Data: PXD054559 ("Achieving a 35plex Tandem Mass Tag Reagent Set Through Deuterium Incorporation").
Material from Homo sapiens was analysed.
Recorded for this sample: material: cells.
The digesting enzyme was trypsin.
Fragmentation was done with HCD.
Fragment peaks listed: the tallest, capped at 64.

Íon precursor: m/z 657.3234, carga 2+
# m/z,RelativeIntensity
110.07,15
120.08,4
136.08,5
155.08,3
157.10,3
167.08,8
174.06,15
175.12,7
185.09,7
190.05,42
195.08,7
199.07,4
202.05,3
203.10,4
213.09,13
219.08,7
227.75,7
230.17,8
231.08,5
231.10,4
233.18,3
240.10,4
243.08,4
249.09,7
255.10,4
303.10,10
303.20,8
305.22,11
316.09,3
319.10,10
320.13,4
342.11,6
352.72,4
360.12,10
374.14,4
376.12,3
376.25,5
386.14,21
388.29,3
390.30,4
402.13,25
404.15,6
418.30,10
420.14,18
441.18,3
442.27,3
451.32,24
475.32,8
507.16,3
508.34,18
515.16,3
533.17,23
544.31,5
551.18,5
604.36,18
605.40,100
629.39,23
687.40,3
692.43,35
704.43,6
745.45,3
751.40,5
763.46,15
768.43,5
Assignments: 451.32 [y1]; 508.34 [y2]; 605.40 [y3]; 692.43 [y4]; 763.46 [y5]; 190.05 [b1]; 319.10 [b2]; 420.14 [b3]; 551.18 [b4]; 745.45 [y5-H2O]; 255.10 [b2-CH4SO]; 402.13 [b3-H2O]; 533.17 [b4-H2O]; 155.08 [int. PG]; 157.10 [int. SP-CO]; 167.08 [int. SP-H2O]; 185.09 [int. SP]; 203.10 [int. ET-CO]; 213.09 [int. ET-H2O]; 231.10 [int. ET]; 305.22 [intact tag]
Best candidate: (ac)-M(ox)ETMASPGK(tmtpro) - leaning or (ac)-METM(ox)ASPGK(tmtpro) - doubtful
The fragments leave the site open.
Source protein: Importin subunit alpha-7 (KPNA6, O60684); Location: 1-9; Organism: Homo sapiens